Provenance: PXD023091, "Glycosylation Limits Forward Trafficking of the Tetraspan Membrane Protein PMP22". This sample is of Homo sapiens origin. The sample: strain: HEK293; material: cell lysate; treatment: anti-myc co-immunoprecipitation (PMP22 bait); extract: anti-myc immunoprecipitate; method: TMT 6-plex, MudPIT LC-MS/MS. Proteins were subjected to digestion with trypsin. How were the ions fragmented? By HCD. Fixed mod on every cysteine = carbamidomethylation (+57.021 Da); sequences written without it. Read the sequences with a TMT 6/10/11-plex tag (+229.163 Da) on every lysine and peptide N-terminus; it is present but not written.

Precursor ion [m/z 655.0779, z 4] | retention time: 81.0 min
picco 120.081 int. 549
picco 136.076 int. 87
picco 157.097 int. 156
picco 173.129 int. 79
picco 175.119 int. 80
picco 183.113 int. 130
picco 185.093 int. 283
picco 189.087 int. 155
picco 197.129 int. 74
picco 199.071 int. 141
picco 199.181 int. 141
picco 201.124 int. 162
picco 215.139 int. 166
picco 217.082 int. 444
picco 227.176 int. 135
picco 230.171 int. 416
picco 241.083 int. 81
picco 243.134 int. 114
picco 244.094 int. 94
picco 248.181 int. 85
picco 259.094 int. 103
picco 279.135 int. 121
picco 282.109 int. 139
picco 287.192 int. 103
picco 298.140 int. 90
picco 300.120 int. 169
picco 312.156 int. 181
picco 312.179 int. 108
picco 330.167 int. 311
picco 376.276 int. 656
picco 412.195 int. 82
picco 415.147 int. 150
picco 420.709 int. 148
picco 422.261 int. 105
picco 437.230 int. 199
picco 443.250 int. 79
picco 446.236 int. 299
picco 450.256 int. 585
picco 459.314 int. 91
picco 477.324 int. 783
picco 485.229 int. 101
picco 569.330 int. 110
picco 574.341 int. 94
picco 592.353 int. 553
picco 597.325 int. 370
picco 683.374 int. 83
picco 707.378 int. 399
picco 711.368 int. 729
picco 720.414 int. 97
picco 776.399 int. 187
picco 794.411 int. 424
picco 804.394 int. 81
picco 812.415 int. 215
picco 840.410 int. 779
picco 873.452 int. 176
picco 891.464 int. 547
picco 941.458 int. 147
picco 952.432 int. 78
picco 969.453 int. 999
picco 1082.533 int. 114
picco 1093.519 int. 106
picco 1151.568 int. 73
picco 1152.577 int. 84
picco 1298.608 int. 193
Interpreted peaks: imm F at 120.081, imm Y at 136.076, int. PS-CO at 157.097, int. LS-CO at 173.129, int. LS-H2O at 183.113, int. PS at 185.093, int. SE-CO at 189.087, int. SE-H2O at 199.071, int. IL-CO at 199.181, int. LS at 201.124, int. EL-CO at 215.139, int. SE at 217.082, int. IL at 227.176, cleaved tag at 230.171, int. EE-H2O at 241.083, int. EL at 243.134, int. NE at 244.094, int. EE at 259.094, int. SDP-H2O at 282.109, b1 at 287.192, int. SDP at 300.120, int. ELS-H2O at 312.156, int. ELS at 330.167, y1 at 376.276, int. DPSD at 415.147, a2 at 422.261, y6-H2O(2+) at 437.230, int. LSEI at 443.250, y6(2+) at 446.236, b2 at 450.256, y2-H2O at 459.314, y2 at 477.324, a3 at 569.330, y3-H2O at 574.341, y3 at 592.353, b3 at 597.325, a4 at 683.374, y4 at 707.378, b4 at 711.368, y5-H2O at 776.399, y5 at 794.411, a5 at 812.415, b5 at 840.410, y6-H2O at 873.452, y6 at 891.464, a6 at 941.458, b6-NH3 at 952.432, b6 at 969.453, b7 at 1082.533, y8 at 1093.519, b8-H2O at 1151.568, b8-H2O 13C at 1152.577, b9 at 1298.608
Shortlist:
1. GYFNEELSEILSDPSDDTK | 99%
Modified residues: only the fixed ones
Chemical formula: C109[13C]8H179N23[15N]2O42
Calculated monoisotopic mass: 2616.2849 Da
Species: Homo sapiens
Order not fixed by the main ion series: S8-E9, S12-D13